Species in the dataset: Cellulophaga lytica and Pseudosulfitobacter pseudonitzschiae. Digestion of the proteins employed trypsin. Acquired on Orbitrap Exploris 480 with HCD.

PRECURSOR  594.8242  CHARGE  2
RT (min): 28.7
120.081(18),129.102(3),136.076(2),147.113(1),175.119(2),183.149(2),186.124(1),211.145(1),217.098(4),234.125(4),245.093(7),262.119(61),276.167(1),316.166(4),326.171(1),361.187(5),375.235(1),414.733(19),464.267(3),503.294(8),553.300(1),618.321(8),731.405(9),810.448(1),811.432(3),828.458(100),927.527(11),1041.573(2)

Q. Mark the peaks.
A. 175.119 is y1; 276.167 is y2; 375.235 is y3; 503.294 is y4; 618.321 is y5; 731.405 is y6; 828.458 is y7; 414.733 is y7++; 927.527 is y8; 464.267 is y8++; 1041.573 is y9; 262.119 is b2; 361.187 is b3; 810.448 is y7-H2O; 811.432 is y7-NH3; 245.093 is b2-NH3; 234.125 is a2; 183.149 is PL-CO internal; 211.145 is PL internal; 326.171 is PLD internal; 553.300 is PLDQV internal; 120.081 is imm F

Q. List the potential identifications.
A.
- FNVPLDQVTR, very high, 99%

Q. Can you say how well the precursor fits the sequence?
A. Calculation gives m/z 594.8222, hence an error of +3.3 ppm.

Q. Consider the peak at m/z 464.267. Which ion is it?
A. Ion: y8++. m/z: 464.267. Corresponds to the last 8 residues (VPLDQVTR), charge 2+.

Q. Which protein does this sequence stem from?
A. DNA polymerase I (polA, F0RC33, Cellulophaga lytica), residues 760 to 769.